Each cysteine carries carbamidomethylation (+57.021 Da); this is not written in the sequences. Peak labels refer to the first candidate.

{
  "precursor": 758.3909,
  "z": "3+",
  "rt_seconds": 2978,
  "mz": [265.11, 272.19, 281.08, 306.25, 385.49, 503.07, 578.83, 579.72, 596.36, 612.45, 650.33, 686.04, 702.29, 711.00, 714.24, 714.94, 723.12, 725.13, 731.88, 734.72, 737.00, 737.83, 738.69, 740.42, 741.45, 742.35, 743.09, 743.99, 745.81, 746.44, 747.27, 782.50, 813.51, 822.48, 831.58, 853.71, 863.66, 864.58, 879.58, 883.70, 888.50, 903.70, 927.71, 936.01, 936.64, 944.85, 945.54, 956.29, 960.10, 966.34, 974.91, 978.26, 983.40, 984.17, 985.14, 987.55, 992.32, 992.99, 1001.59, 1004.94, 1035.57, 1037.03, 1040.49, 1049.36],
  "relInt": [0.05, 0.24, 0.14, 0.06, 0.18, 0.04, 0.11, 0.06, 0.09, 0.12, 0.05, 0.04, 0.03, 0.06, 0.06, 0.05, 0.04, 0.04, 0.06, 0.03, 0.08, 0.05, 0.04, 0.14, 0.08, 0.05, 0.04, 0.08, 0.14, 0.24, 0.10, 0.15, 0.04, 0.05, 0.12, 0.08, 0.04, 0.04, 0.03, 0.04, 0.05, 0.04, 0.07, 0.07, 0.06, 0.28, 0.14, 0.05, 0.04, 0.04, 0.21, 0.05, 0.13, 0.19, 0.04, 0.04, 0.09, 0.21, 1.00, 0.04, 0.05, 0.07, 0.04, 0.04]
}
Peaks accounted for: y2 272.19; y3 385.49; y8 853.71; b13++ 711.00; b14++ 746.44; b17++ 888.50; b18++ 944.85; b19++ 1001.59; y5 or b5 612.45; y7 or b7-H2O 782.50; y16++ or b16++ 831.58
Candidate: YHPLTSTVADN[Deamidated]GYAGLNIIPR
Probability correct: 0.65

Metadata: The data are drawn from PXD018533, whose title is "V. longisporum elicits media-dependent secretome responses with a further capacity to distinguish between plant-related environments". The sample analysed here came from Verticillium longisporum. Sample conditions: strain: Vl43; material: culture supernatant (exoproteome); medium: simulated xylem medium; time: 4 days in test medium after 4 days pre-culture. The proteins had been digested by trypsin. The measurements used LTQ Orbitrap Velos as the mass spectrometer and CID for fragmentation. Expect fragment mass errors of up to 0.5 m/z.